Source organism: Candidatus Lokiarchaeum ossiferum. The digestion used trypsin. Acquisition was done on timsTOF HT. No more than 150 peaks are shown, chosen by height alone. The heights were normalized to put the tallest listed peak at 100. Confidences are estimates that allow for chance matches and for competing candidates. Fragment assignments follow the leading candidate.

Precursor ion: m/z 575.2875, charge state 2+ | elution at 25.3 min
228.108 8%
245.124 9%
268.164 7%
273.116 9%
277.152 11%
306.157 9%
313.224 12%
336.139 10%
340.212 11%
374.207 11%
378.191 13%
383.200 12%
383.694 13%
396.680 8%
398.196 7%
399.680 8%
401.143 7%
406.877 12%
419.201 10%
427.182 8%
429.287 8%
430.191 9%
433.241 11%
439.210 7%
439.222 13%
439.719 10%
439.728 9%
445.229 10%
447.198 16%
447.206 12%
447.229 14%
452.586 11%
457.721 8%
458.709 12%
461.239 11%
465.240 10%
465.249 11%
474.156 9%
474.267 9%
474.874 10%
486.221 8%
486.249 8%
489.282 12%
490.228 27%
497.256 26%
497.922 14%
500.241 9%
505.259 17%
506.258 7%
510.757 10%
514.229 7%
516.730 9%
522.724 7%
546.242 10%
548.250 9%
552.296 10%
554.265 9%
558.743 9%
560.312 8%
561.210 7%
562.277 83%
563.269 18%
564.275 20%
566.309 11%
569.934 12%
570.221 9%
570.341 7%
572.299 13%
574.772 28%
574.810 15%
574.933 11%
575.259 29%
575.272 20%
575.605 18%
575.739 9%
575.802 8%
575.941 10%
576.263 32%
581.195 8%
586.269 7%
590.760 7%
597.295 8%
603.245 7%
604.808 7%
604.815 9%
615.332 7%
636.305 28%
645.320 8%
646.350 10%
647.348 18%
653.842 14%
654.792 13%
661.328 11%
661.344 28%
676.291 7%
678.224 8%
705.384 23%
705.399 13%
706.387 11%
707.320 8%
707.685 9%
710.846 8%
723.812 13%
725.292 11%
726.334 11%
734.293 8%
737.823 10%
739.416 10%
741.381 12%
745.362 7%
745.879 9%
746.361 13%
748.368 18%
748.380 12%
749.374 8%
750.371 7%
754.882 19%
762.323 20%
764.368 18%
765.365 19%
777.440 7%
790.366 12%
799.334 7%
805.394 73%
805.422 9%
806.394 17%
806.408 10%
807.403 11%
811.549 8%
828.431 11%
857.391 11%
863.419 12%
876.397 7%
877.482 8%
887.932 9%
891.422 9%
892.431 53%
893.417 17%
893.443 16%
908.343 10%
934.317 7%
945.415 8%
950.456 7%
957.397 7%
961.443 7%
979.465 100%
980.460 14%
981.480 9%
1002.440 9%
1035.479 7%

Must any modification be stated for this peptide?
No, none to report.

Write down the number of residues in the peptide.
12 amino acid residues.

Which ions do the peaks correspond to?
306.157 y2
505.259 y4
562.277 y5
661.344 y6
748.380 y7
805.394 y8
892.431 y9
979.465 y10
490.228 y10(2+)
645.320 b8
961.443 y10-H2O
506.258 y4+i
806.394 y8+i
807.403 y8+2i
980.460 y10+i

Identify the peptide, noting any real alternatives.
1) GISSGSVGAQMR (very strong)